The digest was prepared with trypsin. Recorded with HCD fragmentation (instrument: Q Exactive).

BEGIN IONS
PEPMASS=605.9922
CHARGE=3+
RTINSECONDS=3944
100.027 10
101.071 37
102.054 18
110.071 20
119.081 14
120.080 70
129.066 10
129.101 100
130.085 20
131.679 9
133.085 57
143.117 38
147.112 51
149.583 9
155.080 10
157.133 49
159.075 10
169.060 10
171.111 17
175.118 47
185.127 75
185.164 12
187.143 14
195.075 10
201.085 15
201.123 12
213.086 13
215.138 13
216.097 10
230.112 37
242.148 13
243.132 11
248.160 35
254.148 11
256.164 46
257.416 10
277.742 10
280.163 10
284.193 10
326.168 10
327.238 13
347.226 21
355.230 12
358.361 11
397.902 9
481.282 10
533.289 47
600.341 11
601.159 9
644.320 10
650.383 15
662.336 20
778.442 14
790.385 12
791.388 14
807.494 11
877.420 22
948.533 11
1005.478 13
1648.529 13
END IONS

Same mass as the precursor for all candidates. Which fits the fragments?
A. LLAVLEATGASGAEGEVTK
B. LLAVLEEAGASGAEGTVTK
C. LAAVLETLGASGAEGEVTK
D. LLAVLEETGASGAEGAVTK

C
Count of matched b and y ions: 8 for A, 3 for B, 11 for C and 3 for D.

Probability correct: 0.99
Marked peaks: 102.054: imm E, 129.101: y1-H2O, 130.085: y1-NH3, 147.112: y1, 157.133: a2, 185.127: b2, 216.097: internal-GAS, 242.148: internal-AAV, 248.160: y2, 256.164: b3, 284.193: internal-AVL, 327.238: a4, 347.226: y3, 355.230: b4, 533.289: y5, 644.320: y6-H2O, 662.336: y6, 790.385: y8, 877.420: y9, 1005.478: y11